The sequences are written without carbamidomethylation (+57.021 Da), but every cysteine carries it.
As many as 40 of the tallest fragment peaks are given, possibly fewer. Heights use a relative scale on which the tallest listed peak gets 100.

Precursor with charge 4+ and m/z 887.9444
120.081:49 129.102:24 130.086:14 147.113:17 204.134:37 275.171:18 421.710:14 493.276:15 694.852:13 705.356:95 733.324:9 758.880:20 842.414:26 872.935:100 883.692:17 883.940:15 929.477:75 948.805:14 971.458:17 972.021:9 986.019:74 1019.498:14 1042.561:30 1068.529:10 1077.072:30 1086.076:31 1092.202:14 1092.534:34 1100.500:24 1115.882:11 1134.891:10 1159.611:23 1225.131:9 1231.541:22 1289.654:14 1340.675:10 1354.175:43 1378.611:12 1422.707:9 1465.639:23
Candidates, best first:
- (ac)-SAVITRCRVSSEQLDLLLSFMEEHPDFAAGK | 99%
Modifications: acetylation on the N-terminus; Elemental formula: C154H246N42O50S2; Monoisotopic mass: 3547.7439 Da; Mass error: +1.3 ppm; Matched intensity: 98%; Order not shown by the fragments: S1-E12, L14-D15, P25-D26
Assigned peaks:
872.935  b15^2
705.356  y7
929.477  b16^2
986.019  b17^2
120.081  immonium F
1354.175  b23^2
204.134  y2
1092.534  b28^3 M+1
1086.076  b19^2
1077.072  b19-H2O^2
1042.561  b18^2
842.414  y8
129.102  y1-H2O
1100.500  y10
1159.611  b20^2
1465.639  y13
1231.541  y11
758.880  b13^2
275.171  y3
147.113  y1
883.692  parent-NH3^4
971.458  y9
883.940  parent-NH3^4 M+1
493.276  y5
1092.202  b28^3
421.710  y8^2
1019.498  b26^3
1289.654  b22^2
130.086  y1-NH3
948.805  b24^3
694.852  b12^2
1378.611  y12
1115.882  b29^3
1134.891  b30^3
1068.529  b27^3
733.324  y13^2
1225.131  b21^2
1422.707  b24^2

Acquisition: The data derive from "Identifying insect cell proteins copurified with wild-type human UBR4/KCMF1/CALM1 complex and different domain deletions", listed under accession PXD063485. Derived from Trichoplusia ni. Sample conditions: strain: High Five cells; material: purified recombinant human UBR4/KCMF1/CALM1 complex with copurified insect proteins; extract: HisTrap affinity and size-exclusion purification. The sample was digested using trypsin. Instrument: Orbitrap Exploris 480; fragmentation: HCD.